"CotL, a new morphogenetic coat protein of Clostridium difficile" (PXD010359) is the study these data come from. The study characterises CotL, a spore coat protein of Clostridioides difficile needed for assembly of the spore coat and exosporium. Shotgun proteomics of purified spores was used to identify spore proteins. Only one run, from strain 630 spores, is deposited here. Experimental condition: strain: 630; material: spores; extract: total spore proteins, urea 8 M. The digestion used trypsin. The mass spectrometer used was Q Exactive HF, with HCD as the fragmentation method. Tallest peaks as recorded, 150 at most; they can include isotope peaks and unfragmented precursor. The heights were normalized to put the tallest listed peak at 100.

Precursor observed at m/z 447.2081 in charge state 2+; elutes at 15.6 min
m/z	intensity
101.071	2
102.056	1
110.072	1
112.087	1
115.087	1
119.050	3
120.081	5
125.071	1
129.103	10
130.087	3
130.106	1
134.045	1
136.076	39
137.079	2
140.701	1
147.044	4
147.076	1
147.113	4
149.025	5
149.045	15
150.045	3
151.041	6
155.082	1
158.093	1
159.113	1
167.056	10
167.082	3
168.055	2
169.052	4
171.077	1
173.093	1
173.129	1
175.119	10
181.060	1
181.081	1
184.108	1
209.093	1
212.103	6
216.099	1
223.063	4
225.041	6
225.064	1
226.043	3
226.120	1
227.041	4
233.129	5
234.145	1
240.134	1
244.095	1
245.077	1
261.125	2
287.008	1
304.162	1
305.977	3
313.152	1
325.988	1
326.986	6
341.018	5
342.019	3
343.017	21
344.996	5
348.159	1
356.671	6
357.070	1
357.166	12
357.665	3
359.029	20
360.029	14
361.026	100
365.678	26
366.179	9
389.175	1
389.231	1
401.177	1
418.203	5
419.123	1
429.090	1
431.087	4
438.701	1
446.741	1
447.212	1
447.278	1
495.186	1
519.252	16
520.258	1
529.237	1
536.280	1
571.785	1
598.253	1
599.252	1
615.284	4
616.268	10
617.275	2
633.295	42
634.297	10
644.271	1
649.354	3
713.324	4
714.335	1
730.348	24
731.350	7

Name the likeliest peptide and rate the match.
1. YPNTNER, probability 99%

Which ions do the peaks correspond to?
m/z 102.056: imm E
m/z 112.087: imm R-NH3
m/z 136.076: imm Y
m/z 137.079: imm Y iso1
m/z 158.093: y1-NH3
m/z 175.119: y1
m/z 184.108: internal PN-CO
m/z 212.103: internal PN
m/z 216.099: internal NT
m/z 233.129: a2
m/z 244.095: internal NE
m/z 261.125: b2
m/z 304.162: y2
m/z 313.152: internal PNT
m/z 356.671: y6-H2O²⁺
m/z 357.166: y6-NH3²⁺
m/z 357.665: y6-NH3²⁺ iso1
m/z 365.678: y6²⁺
m/z 366.179: y6²⁺ iso1
m/z 401.177: y3-NH3
m/z 418.203: y3
m/z 447.212: prec²⁺
m/z 519.252: y4
m/z 520.258: y4 iso1
m/z 615.284: y5-H2O
m/z 616.268: y5-NH3
m/z 617.275: y5-NH3 iso1
m/z 633.295: y5
m/z 634.297: y5 iso1
m/z 713.324: y6-NH3
m/z 730.348: y6
m/z 731.350: y6 iso1

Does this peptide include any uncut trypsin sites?
None present.

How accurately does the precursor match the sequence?
We calculate m/z 447.2092, so the error is -2.5 ppm.